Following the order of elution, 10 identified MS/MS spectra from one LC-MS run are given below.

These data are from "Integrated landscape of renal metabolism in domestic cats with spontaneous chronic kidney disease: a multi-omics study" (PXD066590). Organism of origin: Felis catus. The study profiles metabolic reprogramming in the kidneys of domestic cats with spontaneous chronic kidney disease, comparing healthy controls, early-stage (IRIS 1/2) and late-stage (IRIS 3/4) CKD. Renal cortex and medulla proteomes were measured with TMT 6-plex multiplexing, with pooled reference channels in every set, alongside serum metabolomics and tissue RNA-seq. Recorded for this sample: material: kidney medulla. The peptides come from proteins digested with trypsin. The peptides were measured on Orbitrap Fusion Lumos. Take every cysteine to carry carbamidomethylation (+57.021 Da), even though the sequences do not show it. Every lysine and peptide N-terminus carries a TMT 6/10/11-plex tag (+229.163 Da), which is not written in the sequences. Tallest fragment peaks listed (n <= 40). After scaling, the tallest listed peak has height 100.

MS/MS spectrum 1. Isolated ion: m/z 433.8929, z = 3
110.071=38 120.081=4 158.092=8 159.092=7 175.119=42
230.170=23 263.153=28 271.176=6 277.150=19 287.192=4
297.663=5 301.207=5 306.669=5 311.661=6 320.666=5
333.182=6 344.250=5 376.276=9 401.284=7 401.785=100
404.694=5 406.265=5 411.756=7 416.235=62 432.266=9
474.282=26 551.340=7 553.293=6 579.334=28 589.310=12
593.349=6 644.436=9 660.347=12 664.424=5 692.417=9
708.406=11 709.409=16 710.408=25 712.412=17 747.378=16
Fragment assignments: 416.235 [b2], 175.119 [y1], 110.071 [imm. H], 474.282 [y3], 230.170 [intact tag], 277.150 [b3^2], 747.378 [y6], 589.310 [y4], 660.347 [y5], 158.092 [y1-17], 159.092 [imm. W], 271.176 [y2-17], 311.661 [b4-18^2], 553.293 [b3], 320.666 [b4^2], 301.207 [b1], 404.694 [b6-18^2]
Peptide call: ADHSADWLR [confident]

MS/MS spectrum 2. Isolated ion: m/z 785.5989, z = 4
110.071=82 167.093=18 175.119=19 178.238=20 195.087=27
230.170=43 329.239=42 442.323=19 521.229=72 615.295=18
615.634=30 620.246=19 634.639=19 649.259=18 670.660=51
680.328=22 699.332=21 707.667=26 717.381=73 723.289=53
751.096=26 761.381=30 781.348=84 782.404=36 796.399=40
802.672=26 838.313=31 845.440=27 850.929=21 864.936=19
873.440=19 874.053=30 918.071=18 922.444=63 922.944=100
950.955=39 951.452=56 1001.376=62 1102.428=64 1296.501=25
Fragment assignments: 922.944 [b14^2+i], 781.348 [precursor-17^4], 110.071 [imm. H], 717.381 [b4], 521.229 [y3], 1102.428 [y8], 922.444 [b14^2], 1001.376 [y7], 951.452 [b15^2+i], 723.289 [y5], 230.170 [intact tag], 329.239 [b1], 796.399 [b12^2], 950.955 [b15^2], 838.313 [y6], 615.634 [b14^3+i], 195.087 [GH internal], 845.440 [b6], 1296.501 [y10], 864.936 [b13^2], 442.323 [b2], 620.246 [y9^2], 175.119 [y1], 615.295 [b14^3], 167.093 [GH-28 internal]
Peptide call: VICDGAYRPVCAHDGHTYDSDCWR [confident]

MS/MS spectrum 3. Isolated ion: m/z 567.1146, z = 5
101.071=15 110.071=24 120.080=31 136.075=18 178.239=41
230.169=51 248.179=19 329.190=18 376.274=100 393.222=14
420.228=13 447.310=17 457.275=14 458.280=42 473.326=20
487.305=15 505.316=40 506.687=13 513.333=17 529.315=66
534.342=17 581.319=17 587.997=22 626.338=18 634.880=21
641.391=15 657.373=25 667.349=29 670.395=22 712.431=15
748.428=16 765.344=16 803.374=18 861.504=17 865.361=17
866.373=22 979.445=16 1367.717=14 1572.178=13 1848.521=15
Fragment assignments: 376.274 [y1], 529.315 [b3], 230.169 [intact tag], 458.280 [b2], 657.373 [b4], 110.071 [imm. H], 587.997 [y16^3], 670.395 [y12^2], 634.880 [y11^2], 626.338 [y17^3], 513.333 [y2], 101.071 [imm. Q], 641.391 [y4], 712.431 [y5]
Peptide call: EVAQQAVDADVHAVGVSTLAAGHK [probable]

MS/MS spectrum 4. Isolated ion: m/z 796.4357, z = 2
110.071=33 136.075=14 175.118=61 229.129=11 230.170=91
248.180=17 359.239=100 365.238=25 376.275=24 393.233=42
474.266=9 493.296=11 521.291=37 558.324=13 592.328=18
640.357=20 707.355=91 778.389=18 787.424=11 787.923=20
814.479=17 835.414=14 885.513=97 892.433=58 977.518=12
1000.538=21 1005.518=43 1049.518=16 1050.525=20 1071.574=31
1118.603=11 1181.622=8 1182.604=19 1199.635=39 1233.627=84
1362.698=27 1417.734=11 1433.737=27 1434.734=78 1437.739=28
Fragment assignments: 359.239 [y3], 885.513 [y9], 707.355 [b4], 230.170 [intact tag], 1233.627 [b10], 175.118 [y1], 892.433 [b7], 1005.518 [b8], 393.233 [b1], 1199.635 [y12], 521.291 [b2], 1071.574 [y11], 365.238 [a1], 1000.538 [y10], 787.923 [precursor-17^2], 1182.604 [y12-17], 592.328 [b3], 778.389 [b5], 814.479 [y8], 835.414 [b6], 136.075 [imm. Y], 977.518 [a8], 493.296 [a2], 1118.603 [b9], 787.424 [precursor-18^2], 229.129 [y2-17], 474.266 [y4], 1181.622 [y12-18]
Peptide call: YQADAGGLLDLAR [confident]

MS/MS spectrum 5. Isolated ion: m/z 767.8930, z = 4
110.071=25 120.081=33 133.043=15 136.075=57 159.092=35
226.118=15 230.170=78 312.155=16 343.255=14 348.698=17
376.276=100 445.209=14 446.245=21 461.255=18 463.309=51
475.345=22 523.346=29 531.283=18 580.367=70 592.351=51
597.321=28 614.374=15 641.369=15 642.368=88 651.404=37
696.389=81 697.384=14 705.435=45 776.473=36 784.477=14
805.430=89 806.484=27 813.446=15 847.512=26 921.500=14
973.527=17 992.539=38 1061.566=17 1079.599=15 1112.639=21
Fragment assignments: 376.276 [y1], 696.389 [b4], 230.170 [intact tag], 463.309 [y2], 592.351 [y3], 705.435 [y4], 992.539 [b8], 776.473 [y5], 159.092 [imm. W], 120.081 [imm. F], 597.321 [b3], 847.512 [y6], 110.071 [imm. H], 461.255 [b7^2], 348.698 [b4^2], 312.155 [PVD internal], 133.043 [imm. C(cam)], 226.118 [PAG internal], 445.209 [PFEA internal], 921.500 [b7]
Peptide call: HTEVPAGACPVDPFEAQWAALESK [probable]

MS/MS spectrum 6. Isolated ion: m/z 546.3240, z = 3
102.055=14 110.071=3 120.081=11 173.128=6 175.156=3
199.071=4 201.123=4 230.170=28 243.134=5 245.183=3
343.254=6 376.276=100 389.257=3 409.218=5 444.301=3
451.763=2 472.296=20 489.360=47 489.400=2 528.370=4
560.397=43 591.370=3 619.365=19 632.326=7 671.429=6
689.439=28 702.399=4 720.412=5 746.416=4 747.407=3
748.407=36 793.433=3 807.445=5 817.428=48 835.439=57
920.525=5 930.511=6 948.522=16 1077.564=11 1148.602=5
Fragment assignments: 376.276 [y1], 835.439 [b5], 817.428 [b5-18], 489.360 [y2], 560.397 [y3], 748.407 [b4], 230.170 [intact tag], 689.439 [y4], 472.296 [b2], 619.365 [b3], 948.522 [b6], 102.055 [imm. E], 1077.564 [b7], 120.081 [imm. F], 671.429 [y4-18], 343.254 [b1], 930.511 [b6-18], 173.128 [SL-28 internal], 920.525 [a6], 807.445 [a5], 720.412 [a4], 243.134 [LE internal], 1148.602 [b8], 201.123 [SL internal], 245.183 [y2^2], 591.370 [a3], 444.301 [a2]
Peptide call: LEFESLEALK [confident]

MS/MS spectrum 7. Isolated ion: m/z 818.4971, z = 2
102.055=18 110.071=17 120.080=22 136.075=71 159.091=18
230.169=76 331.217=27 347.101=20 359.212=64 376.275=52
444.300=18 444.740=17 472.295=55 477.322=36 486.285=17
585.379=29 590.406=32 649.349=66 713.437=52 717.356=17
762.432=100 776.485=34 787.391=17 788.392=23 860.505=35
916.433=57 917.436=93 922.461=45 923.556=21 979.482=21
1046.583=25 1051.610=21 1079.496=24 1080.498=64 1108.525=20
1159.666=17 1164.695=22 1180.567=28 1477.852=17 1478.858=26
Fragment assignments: 230.169 [intact tag], 359.212 [b1], 472.295 [b2], 713.437 [b4], 376.275 [y1], 477.322 [y2], 860.505 [b5], 776.485 [y4], 590.406 [y3], 585.379 [b3], 331.217 [a1], 1046.583 [b6], 120.080 [imm. F], 1164.695 [y7], 1051.610 [y6], 923.556 [y5], 159.091 [imm. W], 444.300 [a2], 102.055 [imm. E], 1159.666 [b7]
Peptide call: EIIQFWLTK [confident]

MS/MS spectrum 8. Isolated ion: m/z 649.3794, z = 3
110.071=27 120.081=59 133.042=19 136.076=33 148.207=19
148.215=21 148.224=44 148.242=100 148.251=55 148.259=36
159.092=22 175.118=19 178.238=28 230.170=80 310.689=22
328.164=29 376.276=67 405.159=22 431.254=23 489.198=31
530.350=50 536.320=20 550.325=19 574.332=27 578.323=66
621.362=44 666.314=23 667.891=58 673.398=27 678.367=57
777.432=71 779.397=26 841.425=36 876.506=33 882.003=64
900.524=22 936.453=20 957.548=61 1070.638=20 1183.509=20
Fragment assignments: 230.170 [intact tag], 777.432 [b5], 957.548 [y11], 120.081 [imm. F], 678.367 [b4], 876.506 [b6], 673.398 [y7], 574.332 [y6], 900.524 [y10], 1070.638 [y12], 175.118 [y1]
Peptide call: SFDVVVIGGGIVGLASAR [probable]

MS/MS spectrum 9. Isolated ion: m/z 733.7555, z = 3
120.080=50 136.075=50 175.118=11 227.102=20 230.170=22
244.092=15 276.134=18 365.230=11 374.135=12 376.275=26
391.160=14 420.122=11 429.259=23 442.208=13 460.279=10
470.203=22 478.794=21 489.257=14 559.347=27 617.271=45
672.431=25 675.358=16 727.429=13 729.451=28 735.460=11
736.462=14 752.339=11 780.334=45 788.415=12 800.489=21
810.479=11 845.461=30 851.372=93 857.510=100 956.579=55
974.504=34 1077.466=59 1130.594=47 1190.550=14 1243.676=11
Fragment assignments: 857.510 [b7], 956.579 [b8], 1130.594 [y10], 974.504 [y8], 845.461 [y7], 729.451 [b5], 559.347 [b3], 672.431 [b4], 230.170 [intact tag], 800.489 [b6], 675.358 [y5], 489.257 [y3], 1243.676 [y11], 175.118 [y1], 460.279 [b2]
Peptide call: MVVIGAGVIGVELGSVWQR [confident]

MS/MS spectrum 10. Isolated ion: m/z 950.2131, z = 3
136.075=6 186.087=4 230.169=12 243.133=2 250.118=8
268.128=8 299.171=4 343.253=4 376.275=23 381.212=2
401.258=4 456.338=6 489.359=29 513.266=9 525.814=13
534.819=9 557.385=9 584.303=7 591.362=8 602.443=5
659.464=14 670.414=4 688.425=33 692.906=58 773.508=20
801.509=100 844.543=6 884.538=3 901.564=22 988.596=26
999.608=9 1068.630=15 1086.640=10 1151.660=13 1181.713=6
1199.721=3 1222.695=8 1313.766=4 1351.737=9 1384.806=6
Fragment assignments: 801.509 [b5], 688.425 [b4], 489.359 [y2], 988.596 [y8], 376.275 [y1], 901.564 [y7], 773.508 [y5], 1068.630 [b8-18], 659.464 [y4], 1151.660 [y9], 230.169 [intact tag], 1086.640 [b8], 999.608 [b7], 557.385 [b3], 1351.737 [y11], 513.266 [PTSIN internal], 1222.695 [y10], 584.303 [PTSINA internal], 1181.713 [b9-18], 456.338 [b2], 1384.806 [b11], 844.543 [y6], 136.075 [imm. Y], 602.443 [y3], 343.253 [b1], 1313.766 [b10], 670.414 [b4-18], 299.171 [INA internal], 186.087 [NA internal], 1199.721 [b9], 884.538 [y7-17], 243.133 [IE internal]
Peptide call: IITMLPTSINAIEAYSGANGILK [confident]